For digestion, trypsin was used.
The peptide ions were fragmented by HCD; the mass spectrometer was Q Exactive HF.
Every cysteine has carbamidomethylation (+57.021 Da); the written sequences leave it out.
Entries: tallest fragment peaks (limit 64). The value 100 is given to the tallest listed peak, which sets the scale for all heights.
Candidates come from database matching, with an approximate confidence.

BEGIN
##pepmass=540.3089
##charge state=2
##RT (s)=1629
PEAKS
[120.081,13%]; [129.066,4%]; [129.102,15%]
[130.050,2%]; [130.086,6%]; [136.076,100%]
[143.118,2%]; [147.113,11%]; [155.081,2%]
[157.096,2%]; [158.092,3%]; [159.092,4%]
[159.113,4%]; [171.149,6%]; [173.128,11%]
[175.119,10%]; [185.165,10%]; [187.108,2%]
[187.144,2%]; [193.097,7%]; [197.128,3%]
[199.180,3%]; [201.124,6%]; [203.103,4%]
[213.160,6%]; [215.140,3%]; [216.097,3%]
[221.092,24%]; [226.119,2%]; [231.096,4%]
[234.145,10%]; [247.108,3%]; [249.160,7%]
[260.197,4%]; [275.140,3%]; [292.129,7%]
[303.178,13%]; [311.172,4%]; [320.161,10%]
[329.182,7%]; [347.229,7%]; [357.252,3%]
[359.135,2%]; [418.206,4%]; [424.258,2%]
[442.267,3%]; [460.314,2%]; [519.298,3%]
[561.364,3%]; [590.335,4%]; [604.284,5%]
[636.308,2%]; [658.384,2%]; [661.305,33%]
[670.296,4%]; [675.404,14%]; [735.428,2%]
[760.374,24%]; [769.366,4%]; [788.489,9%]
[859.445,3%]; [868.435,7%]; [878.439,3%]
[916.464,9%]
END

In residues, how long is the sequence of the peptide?
Residue count: 10.

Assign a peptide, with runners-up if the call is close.
AGYINTIISK
Match probability: 99%
Also possible: none found

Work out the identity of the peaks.
147.113: y1; 234.145: y2; 347.229: y3; 460.314: y4; 561.364: y5; 675.404: y6; 788.489: y7; 129.066: b2; 292.129: b3; 129.102: y1-H2O; 130.086: y1-NH3; 658.384: y6-NH3; 311.172: internal INT-H2O; 329.182: internal INT; 442.267: internal INTI; 136.076: imm(Y)